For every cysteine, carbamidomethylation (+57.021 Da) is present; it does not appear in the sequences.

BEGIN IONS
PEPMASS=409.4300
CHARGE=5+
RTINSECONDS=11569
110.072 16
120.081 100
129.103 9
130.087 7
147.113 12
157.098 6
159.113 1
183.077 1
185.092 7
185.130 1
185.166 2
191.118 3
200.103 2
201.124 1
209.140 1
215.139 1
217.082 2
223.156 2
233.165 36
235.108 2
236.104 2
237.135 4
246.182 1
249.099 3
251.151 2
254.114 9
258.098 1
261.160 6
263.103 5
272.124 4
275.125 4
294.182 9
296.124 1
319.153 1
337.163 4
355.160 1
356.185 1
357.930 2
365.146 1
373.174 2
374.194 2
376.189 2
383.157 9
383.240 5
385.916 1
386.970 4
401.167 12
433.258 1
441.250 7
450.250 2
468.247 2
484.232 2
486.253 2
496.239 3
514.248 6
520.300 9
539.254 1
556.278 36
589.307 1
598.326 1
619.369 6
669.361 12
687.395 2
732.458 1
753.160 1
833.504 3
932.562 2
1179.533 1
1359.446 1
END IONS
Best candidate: SPSELFAQHIVTIVHHVK picked at isotope +1
Confidence: highly likely, 90%
Alternative assignments: none in contention
Formula: C94H148N26O25 | Bond coverage: 12 of 17 | Protein match: Thyroid hormone receptor-associated protein 3 (THRAP3, Q9Y2W1) | Protein positions: 622-639 | Organism: Homo sapiens
What each peak is: 110.072 imm. H | 120.081 imm. F | 129.103 y1-H2O | 130.087 y1-NH3 | 147.113 y1 | 157.098 a2 | 185.092 b2 | 200.103 int. AQ | 201.124 int. VT | 209.140 int. VH-CO | 215.139 int. TI | 217.082 int. SE | 223.156 int. HI-CO | 233.165 int. LF-CO | 237.135 int. VH | 246.182 y2 | 251.151 int. HI | 254.114 b3-H2O | 261.160 int. LF | 272.124 b3 | 275.125 int. HH | 337.163 int. AQH | 373.174 a4 | 374.194 int. VHH | 383.157 b4-H2O | 383.240 y3 | 401.167 b4 | 450.250 int. AQHI | 484.232 int. FAQH | 486.253 a5 | 496.239 b5-H2O | 514.248 b5 | 520.300 y4 | 619.369 y5 | 732.458 y6 | 833.504 y7 | 932.562 y8

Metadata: The biological material was derived from Homo sapiens. Cleaved with trypsin. Fragmented using HCD.